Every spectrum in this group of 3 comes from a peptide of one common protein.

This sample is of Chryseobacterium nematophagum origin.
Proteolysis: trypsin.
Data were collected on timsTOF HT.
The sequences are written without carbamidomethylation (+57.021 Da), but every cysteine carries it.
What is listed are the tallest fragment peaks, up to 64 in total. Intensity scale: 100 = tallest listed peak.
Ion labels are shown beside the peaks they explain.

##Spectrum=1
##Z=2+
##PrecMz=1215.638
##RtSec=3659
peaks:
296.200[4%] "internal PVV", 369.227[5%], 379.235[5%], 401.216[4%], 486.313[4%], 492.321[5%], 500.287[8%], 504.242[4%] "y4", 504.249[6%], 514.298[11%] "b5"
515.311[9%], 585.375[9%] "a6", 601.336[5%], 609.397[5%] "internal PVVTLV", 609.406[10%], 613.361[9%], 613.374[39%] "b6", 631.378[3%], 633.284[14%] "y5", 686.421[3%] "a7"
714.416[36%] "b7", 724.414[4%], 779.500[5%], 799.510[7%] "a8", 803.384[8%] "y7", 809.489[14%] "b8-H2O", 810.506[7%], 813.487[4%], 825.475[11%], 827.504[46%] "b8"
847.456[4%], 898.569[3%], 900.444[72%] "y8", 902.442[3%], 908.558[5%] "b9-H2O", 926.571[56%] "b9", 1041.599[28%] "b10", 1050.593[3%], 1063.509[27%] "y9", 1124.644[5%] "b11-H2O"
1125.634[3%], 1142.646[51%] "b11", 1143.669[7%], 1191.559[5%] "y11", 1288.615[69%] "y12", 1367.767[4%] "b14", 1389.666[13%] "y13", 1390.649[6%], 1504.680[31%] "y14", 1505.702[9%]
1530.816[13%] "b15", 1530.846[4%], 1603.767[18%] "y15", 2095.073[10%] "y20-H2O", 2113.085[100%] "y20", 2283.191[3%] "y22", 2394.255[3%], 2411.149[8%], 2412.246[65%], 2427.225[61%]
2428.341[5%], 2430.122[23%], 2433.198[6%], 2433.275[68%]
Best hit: FGIPVVTLVDTPGAYPGLEAEER (near certain, 99%)

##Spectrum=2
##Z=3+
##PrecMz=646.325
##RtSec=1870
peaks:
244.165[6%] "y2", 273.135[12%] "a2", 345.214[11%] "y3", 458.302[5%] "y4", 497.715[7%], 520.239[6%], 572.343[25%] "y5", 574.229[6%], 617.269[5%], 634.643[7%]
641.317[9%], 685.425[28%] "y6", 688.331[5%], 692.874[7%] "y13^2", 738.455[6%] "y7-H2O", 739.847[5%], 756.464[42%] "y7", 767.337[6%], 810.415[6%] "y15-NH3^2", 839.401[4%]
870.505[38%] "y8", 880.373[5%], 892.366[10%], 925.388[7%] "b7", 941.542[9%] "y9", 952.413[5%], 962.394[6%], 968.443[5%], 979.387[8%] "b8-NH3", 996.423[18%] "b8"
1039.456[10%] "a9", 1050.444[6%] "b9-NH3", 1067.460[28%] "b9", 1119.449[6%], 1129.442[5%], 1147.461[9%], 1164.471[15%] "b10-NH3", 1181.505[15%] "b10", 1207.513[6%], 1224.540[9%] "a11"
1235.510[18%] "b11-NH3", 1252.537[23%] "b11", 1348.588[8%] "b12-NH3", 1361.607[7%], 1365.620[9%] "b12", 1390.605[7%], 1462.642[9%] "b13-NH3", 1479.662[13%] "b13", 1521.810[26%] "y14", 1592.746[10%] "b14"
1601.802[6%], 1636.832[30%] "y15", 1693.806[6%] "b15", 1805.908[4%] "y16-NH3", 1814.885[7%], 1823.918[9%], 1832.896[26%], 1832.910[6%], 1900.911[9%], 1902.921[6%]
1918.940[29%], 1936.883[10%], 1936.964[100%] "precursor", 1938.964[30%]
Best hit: NWDHKEDAANALNLTPK (near certain, 99%)

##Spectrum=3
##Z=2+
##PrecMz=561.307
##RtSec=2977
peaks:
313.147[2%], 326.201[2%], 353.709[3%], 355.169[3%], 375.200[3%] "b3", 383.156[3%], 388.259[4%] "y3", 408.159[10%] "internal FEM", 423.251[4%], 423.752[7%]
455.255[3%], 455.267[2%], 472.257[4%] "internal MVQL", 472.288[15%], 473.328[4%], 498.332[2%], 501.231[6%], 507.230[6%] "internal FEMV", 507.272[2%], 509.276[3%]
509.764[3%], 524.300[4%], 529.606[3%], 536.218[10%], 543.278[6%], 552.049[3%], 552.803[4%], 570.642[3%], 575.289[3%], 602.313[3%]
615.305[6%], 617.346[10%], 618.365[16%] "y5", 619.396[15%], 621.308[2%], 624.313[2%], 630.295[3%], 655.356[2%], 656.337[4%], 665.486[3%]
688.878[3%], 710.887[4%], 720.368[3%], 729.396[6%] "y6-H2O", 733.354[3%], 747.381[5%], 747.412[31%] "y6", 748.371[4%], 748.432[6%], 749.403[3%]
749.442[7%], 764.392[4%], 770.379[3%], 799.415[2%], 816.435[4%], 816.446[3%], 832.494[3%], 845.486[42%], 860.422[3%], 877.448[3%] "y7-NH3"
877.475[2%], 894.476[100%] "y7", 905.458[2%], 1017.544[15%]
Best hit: NIFEMVQLK (very likely, 95%)

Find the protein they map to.
Acetyl-coenzyme A carboxylase carboxyl transferase subunit alpha (accA, A0A3M7L618).

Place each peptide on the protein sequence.
FGIPVVTLVDTPGAYPGLEAEER (150-172), NIFEMVQLK (181-189), NWDHKEDAANALNLTPK (237-253).

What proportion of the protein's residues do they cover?
49 of 318 residues (15%).